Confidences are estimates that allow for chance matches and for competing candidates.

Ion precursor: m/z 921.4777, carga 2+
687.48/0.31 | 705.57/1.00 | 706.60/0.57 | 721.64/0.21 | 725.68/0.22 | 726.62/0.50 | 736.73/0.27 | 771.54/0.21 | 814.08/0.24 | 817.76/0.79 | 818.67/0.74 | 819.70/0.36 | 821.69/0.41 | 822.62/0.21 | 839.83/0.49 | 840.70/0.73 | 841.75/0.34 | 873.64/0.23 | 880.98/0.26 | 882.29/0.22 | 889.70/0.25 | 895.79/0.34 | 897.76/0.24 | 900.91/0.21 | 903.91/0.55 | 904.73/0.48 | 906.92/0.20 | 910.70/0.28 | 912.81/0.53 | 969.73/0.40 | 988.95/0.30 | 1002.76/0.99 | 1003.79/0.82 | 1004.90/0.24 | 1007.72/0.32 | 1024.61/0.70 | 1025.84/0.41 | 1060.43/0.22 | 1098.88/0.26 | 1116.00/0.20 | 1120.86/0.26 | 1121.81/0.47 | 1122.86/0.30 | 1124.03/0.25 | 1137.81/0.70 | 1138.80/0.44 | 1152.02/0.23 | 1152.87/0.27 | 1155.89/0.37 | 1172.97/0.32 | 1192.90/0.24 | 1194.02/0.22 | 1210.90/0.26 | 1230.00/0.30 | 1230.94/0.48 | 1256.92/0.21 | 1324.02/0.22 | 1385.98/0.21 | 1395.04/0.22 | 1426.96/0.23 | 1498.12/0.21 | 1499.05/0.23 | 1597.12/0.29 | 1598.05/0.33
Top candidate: (+42.01)-TTLVETGEEDPVLAVAR, probability 99%
Mods: acetylation on the N-terminus | Calculated monoisotopic mass: 1840.9418 Da | Explained intensity: 26% | Bonds covered: 10 of 16 | Stretches of unproven order: T1-T2, L3-V4, P11-L13, A14-V15, A16-R17
Annotated peaks: [(1002.76, "b9"), (840.70, "y8"), (912.81, "prec-H2O++"), (726.62, "b7-H2O"), (969.73, "y9"), (1155.89, "y11"), (841.75, "y8 M+1"), (1598.05, "y15"), (687.48, "b6"), (1597.12, "b15"), (1098.88, "y10"), (1426.96, "b13"), (873.64, "b8"), (725.68, "y7"), (1256.92, "y12"), (1385.98, "y13")]

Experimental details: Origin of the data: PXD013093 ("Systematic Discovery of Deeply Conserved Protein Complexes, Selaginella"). This one is from Selaginella moellendorffii. Cleaved with trypsin. MS/MS acquired on Orbitrap Fusion Lumos. The fragment scans are low resolution (about ±0.5 m/z).